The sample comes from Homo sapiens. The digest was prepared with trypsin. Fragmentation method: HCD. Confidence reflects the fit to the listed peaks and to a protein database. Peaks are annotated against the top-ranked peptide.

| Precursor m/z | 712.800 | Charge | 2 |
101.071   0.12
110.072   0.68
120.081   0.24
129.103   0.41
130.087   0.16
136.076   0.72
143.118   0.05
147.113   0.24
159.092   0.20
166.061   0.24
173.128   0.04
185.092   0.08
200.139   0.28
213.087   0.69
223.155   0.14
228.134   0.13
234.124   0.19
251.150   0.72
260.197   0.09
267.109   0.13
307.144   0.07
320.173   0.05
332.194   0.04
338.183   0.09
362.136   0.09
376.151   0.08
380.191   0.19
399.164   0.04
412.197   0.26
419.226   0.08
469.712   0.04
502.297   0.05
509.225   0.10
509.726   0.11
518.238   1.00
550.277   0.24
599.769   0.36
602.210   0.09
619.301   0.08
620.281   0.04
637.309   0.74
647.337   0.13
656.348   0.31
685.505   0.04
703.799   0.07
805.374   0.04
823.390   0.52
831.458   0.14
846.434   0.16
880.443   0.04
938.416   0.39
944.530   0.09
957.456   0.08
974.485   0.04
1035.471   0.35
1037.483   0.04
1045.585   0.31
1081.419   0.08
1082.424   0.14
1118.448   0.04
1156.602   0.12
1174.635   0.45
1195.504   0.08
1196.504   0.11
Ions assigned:
y8 2+ 518.238
y5 637.309
Y immonium 136.076
int PD 213.087
y6 823.390
y1-H2O 129.103
y7 938.416
y9 2+ 599.769
y8 1035.471
y6 2+ 412.197
y1 147.113
y4 550.277
W immonium 159.092
y1-NH3 130.087
Q immonium 101.071
y8-NH3 2+ 509.726
b5 602.210
a3 362.136
int DYP 376.151
int PD-CO 185.092
y5-H2O 619.301
prec-H2O 2+ 703.799
y2 307.144
y6-H2O 805.374
int PDW 399.164
y5-NH3 620.281
y7 2+ 469.712
b9 1118.448
Proposed peptide: [-17.0265]-QDYPDWSSRC[+57.0215]K, 99%
Mods: cyclisation to pyroglutamate on the N-terminus and carbamidomethylation on C10; Monoisotopic mass: 1423.5827 Da; Matched intensity: 55%; Bonds covered: 8 of 10; Protein match: Histone-lysine N-methyltransferase 2D (KMT2D, O14686); Residues: 2033-2043